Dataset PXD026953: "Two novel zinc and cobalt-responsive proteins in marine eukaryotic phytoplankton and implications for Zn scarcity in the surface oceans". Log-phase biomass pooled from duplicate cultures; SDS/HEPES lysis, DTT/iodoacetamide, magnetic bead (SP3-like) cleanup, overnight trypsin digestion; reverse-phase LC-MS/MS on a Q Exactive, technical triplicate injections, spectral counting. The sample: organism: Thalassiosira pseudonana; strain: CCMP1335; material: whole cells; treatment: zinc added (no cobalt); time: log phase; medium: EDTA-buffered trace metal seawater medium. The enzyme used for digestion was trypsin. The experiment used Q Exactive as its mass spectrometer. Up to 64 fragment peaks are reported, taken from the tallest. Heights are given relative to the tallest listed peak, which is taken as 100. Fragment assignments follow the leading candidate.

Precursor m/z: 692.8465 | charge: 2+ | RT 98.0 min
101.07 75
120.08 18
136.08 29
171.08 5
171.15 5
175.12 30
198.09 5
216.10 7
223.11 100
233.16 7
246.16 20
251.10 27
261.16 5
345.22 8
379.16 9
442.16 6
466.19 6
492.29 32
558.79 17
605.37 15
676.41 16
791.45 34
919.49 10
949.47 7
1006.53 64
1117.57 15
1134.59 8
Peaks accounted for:
* 101.07 = immonium Q
* 120.08 = immonium F
* 136.08 = immonium Y
* 175.12 = y1
* 198.09 = int. QS-H2O
* 216.10 = int. QS
* 223.11 = a2
* 246.16 = y2
* 251.10 = b2
* 345.22 = y3
* 379.16 = b3
* 466.19 = b4
* 492.29 = y4
* 558.79 = y10-H2O 2+
* 605.37 = y5
* 676.41 = y6
* 791.45 = y7
* 919.49 = y8
* 1006.53 = y9
* 1117.57 = y10-NH3
* 1134.59 = y10
Peptide: SYQSQDAIFVAR (0.99)
Chemical formula: C61H93N17O20
Calculated mass: 1383.6783 Da
Matched intensity: 94%
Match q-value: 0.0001